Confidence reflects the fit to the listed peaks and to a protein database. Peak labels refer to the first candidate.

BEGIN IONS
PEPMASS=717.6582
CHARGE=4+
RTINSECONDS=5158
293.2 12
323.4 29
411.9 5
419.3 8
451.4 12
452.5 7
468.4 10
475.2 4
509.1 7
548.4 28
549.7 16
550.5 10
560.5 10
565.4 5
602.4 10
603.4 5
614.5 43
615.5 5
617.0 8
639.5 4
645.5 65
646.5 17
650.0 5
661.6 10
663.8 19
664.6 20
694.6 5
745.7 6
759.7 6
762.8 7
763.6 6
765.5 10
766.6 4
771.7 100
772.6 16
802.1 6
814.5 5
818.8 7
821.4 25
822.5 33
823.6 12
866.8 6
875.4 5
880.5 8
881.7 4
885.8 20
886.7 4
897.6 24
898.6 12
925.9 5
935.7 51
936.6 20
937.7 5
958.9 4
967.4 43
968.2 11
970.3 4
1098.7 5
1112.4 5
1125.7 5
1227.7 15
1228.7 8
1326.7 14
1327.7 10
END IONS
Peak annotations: 451.4 is y1, 548.4 is y2, 645.5 is y3, 323.4 is y3++, 560.5 is y8++, 617.0 is y9++, 771.7 is y12++, 821.4 is y13++, 885.8 is y14++, 967.4 is y15++, 565.4 is b2, 694.6 is b3, 765.5 is b4, 822.5 is b5, 935.7 is b6, 468.4 is b6++, 1098.7 is b7, 1227.7 is b8, 614.5 is b8++, 1326.7 is b9, 646.5 is y3 iso1, 766.6 is b4 iso1, 823.6 is b5 iso1, 936.6 is b6 iso1, 1228.7 is b8 iso1, 1327.7 is b9 iso1
ID: [iTRAQ8plex]-FLEAGIYEVPIVITDSGNPPK[iTRAQ8plex]
Estimated confidence: 0.99
Not ruled out: none
Monoisotopic mass: 2866.5942 Da
Bond coverage: 13 of 20
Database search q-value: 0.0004
Protein match: Cadherin-2 (Cdh2, Q9Z1Y3)
Protein positions: 670-690
Precursor neutral mass: 2866.604 Da

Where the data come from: Sample source (organism): Rattus rattus. Proteins digested, iTRAQ 8-plex labelled, pooled, fractionated by liquid chromatography (fractions each run separately), analysed by LC-MS/MS on LTQ Orbitrap Velos. Sample conditions: material: INS-1E insulinoma cells; strain: INS-1E. The peptides result from digestion with trypsin. Precursors were fragmented using CID; instrument: LTQ Orbitrap Velos. The fragment scans are low resolution (about ±0.5 m/z).